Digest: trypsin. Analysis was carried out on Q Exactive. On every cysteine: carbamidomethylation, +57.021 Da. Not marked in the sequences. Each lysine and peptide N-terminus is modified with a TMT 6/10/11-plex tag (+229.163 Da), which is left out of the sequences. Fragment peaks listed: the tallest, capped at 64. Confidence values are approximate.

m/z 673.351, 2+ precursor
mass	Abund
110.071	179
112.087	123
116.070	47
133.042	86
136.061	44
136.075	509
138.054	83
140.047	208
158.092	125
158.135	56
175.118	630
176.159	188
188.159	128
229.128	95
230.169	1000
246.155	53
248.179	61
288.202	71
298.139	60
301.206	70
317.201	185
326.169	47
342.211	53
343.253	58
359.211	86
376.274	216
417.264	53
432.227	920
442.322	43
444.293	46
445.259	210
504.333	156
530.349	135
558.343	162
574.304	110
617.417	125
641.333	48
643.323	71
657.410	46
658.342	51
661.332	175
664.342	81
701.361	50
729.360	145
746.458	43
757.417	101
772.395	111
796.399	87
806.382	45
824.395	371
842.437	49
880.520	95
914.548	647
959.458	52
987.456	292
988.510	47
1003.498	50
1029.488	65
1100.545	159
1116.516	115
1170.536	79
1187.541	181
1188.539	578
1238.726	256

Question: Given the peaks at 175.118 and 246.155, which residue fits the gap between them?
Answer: The step is 71.037; alanine (A) has residue mass 71.037 and matches it.

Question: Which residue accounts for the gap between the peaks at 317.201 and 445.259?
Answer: The gap amounts to 128.058; the matching residue is glutamine (Q) at residue mass 128.059.

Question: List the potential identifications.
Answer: SQESYYLAR
Est. probability: 0.99

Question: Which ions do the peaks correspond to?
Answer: 175.118 is y1 +R, 246.155 is y2 +A, 772.395 is y6, 1029.488 is y8 +QE, 317.201 is b1 +S, 445.259 is b2 +Q, 574.304 is b3 +E, 661.332 is b4 +S, 824.395 is b5 +Y, 987.456 is b6 +Y, 1100.545 is b7 +L, 158.092 is y1-NH3, 229.128 is y2-NH3, 342.211 is y3-NH3, 643.323 is b4-H2O, 806.382 is b5-H2O, 417.264 is a2, 796.399 is a5, 959.458 is a6, 664.342 is p-H2O^2, 112.087 is imm(R-NH3), 136.075 is imm(Y), 230.169 is tag ion

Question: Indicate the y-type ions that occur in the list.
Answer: y1, y2, y6 and y8.

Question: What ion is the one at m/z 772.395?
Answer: mz=772.395; ion=y6; description=the last 6 residues (SYYLAR), charge 1+

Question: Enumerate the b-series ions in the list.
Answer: b1, b2, b3, b4, b5, b6 and b7.

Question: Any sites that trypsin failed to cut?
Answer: Zero missed sites.